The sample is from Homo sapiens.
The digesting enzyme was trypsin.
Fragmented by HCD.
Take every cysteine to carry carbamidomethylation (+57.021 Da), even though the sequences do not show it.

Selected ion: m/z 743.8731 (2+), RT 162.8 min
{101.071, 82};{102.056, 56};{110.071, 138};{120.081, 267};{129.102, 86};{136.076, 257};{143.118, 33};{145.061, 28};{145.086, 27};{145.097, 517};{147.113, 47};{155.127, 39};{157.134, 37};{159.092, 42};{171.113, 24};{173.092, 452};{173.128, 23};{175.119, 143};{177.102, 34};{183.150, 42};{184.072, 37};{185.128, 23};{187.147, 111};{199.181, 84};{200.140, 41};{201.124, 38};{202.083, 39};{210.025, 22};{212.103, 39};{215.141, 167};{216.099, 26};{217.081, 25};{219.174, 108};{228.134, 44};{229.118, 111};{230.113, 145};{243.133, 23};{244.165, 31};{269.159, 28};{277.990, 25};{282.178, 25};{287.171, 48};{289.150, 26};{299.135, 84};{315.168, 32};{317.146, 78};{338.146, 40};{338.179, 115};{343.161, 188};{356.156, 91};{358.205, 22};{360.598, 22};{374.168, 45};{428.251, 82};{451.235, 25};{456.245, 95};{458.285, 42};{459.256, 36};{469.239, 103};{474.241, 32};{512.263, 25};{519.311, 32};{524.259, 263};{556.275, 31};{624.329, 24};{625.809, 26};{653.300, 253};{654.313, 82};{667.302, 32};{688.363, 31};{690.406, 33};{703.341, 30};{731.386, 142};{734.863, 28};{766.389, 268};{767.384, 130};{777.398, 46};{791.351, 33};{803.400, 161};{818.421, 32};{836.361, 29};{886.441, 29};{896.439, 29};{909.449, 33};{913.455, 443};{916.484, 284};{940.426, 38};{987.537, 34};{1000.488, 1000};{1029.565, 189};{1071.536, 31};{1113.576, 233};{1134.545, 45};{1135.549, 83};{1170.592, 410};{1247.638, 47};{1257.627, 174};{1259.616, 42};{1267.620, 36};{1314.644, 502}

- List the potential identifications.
  TAGSGLSFLEWYR
Chance of being right: 0.99
Other contenders: none

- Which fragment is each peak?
  102.056 (imm(E)), 120.081 (imm(F)), 136.076 (imm(Y)), 143.118 (int(GL-CO)), 145.061 (int(GS)), 145.097 (a2), 159.092 (imm(W)), 171.113 (int(GL)), 173.092 (b2), 173.128 (int(LS-CO)), 175.119 (y1), 184.072 (int(GSG-H2O)), 201.124 (int(LS)), 202.083 (int(GSG)), 212.103 (b3-H2O), 215.141 (int(LE-CO)), 216.099 (int(AGS)), 230.113 (b3), 243.133 (int(LE)), 289.150 (a4), 299.135 (b4-H2O), 315.168 (int(GSGL)), 317.146 (b4), 338.179 (y2), 356.156 (b5-H2O), 374.168 (b5), 469.239 (b6-H2O), 524.259 (y3), 556.275 (b7-H2O), 653.300 (y4), 703.341 (b8-H2O), 734.863 (prec-H2O(2+)), 766.389 (y5), 896.439 (y6-NH3), 913.455 (y6), 1000.488 (y7), 1113.576 (y8), 1170.592 (y9), 1257.627 (y10), 1314.644 (y11)

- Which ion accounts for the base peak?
  m/z 1000.488 corresponds to y7, i.e. the last 7 residues (SFLEWYR), charge 1+.

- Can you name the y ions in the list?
  y1, y2, y3, y4, y5, y6, y7, y8, y9, y10 and y11.

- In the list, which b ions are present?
  b2, b3, b4 and b5.

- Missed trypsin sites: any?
  No.